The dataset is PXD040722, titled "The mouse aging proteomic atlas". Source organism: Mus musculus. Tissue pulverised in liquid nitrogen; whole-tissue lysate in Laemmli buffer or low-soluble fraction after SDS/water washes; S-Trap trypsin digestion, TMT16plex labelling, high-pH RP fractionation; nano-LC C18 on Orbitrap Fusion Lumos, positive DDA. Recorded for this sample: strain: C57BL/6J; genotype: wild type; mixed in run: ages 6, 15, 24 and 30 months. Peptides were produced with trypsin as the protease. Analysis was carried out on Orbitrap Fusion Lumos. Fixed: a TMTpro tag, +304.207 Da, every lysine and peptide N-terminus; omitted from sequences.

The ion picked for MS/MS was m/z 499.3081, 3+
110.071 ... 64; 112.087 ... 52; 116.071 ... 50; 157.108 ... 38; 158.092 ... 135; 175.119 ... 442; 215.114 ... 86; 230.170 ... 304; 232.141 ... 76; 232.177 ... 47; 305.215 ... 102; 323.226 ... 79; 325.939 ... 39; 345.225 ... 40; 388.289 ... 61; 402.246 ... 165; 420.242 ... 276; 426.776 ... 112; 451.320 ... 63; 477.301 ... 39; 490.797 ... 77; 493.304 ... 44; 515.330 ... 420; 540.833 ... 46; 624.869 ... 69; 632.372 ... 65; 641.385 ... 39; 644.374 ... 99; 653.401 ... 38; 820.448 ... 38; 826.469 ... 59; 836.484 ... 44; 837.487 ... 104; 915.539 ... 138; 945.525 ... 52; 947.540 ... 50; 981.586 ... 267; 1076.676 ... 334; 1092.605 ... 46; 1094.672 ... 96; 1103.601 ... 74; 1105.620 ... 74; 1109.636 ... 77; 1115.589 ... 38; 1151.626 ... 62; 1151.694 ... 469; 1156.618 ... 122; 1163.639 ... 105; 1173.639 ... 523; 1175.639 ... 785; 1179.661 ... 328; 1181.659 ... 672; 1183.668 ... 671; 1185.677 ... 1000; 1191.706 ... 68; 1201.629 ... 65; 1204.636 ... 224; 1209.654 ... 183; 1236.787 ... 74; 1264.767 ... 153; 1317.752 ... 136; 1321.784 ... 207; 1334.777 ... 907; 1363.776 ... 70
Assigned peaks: 175.12 y1 | 232.14 y2 | 345.23 y3 | 402.25 y4 | 515.33 y5 | 644.37 y6 | 1076.68 y7 | 420.24 b1 | 426.78 b2²⁺ | 981.59 b3 | 1094.67 b4 | 1151.69 b5 | 1264.77 b6 | 157.11 y1-H2O | 158.09 y1-NH3 | 215.11 y2-NH3 | 1236.79 a6 | 493.30 prec-H2O³⁺ | 112.09 imm. R-NH3 | 305.22 tag ion
Peptide call: DKELGLGR
Probability: 99%
Modified residues: only the fixed ones
Mass error: +0.6 ppm
Backbone bonds with an ion: 7 of 7
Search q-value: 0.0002
Source protein: Calpain-1 catalytic subunit (Capn1, O35350)
Position in protein: 23-30
Taxon: Mus musculus
Order taken from the database: none